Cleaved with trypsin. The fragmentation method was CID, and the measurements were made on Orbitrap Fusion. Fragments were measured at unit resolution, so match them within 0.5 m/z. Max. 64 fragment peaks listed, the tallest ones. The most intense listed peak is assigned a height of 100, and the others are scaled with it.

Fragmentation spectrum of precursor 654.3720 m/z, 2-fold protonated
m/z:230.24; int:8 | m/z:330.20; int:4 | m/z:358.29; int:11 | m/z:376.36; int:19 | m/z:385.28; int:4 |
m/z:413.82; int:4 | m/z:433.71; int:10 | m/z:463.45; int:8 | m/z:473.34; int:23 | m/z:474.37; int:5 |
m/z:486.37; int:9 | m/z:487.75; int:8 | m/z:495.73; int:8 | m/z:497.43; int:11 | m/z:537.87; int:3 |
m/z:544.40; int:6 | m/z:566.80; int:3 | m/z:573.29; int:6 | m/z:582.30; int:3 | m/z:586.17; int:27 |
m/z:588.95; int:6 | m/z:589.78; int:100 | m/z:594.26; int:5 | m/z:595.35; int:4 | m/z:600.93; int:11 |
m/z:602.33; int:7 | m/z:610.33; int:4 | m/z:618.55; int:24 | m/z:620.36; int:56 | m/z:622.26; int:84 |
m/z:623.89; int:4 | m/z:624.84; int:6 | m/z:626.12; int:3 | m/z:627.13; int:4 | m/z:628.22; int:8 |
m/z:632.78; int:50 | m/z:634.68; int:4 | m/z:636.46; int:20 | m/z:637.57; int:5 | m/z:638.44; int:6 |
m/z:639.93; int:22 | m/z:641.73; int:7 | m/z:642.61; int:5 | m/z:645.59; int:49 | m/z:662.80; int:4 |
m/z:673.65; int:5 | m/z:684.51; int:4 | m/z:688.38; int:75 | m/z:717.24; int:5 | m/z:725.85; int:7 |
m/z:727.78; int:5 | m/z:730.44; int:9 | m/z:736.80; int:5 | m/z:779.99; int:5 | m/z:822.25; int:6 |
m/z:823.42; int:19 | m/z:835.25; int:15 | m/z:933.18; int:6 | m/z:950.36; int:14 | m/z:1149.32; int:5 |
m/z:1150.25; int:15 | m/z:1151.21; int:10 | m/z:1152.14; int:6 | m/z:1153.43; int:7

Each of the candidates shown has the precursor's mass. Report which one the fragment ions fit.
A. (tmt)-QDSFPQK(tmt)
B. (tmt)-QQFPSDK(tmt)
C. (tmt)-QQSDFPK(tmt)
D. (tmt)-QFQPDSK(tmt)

Selected: C, (tmt)-QQSDFPK(tmt).

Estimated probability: 0.99
Peak annotations:
376.36,y1
473.34,y2
620.36,y3
950.36,y6
358.29,b1
486.37,b2
573.29,b3
688.38,b4
835.25,b5
602.33,y3-18
330.20,a1
645.59,prec-18^2
474.37,y2 isotope